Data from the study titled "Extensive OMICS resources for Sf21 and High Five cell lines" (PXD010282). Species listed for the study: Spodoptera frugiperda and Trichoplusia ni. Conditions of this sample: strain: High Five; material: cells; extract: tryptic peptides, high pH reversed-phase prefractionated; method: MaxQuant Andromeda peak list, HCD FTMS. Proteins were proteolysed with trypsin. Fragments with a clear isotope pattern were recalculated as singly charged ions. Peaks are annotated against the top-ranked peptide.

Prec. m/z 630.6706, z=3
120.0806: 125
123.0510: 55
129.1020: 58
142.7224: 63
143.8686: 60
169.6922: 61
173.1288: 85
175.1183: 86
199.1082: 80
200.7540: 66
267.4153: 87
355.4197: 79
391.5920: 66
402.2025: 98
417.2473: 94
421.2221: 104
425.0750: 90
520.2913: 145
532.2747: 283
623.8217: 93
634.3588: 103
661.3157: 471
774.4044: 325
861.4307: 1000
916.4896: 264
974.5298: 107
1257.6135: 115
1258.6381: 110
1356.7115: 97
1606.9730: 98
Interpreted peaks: y1 (175.1183), y3 (417.2473), int PSVH (421.2221), int PSVHV (520.2913), y4 (532.2747), y5 (661.3157), y6 (774.4044), y7 (861.4307), b9 (916.4896), y8 (974.5298), y11 (1257.6135), y12 (1356.7115)
Peptide call: LPSVHVPN(deam)ALSLEDLER
Confidence: very low, 35%